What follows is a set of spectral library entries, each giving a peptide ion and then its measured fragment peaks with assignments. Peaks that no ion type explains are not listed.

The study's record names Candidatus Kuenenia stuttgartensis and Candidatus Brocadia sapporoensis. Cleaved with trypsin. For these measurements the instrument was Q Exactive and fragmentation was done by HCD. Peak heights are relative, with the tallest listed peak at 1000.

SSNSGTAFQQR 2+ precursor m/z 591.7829
• 87.056: 1000 [imm(N)]
• 807.416: 614 [y7+]
• 649.345: 581 [y5+]
• 175.120: 541 [y1+]
• 578.306: 526 [y4+]
• 894.449: 502 [y8+]
• 750.396: 362 [y6+]
• 147.077: 331 [a2+]
• 431.238: 303 [y3+]
• 175.074: 294 [b2+]
• 157.062: 221 [b2-H2O+]
• 303.180: 188 [y2+]
• 1008.489: 146 [y9+]
• 271.106: 117 [b3-H2O+]
• 286.151: 109 [y2-NH3+]
• 789.406: 96 [y7-H2O+]
• 414.208: 92 [y3-NH3+]
• 101.072: 89 [imm(Q)]
• 158.094: 79 [y1-NH3+]
• 120.082: 79 [imm(F)]
• 84.045: 76 [imm(Q-NH3)]
• 289.116: 64 [b3+]
• 395.206: 61 [y7-H2O++]
ID confidence: 0.99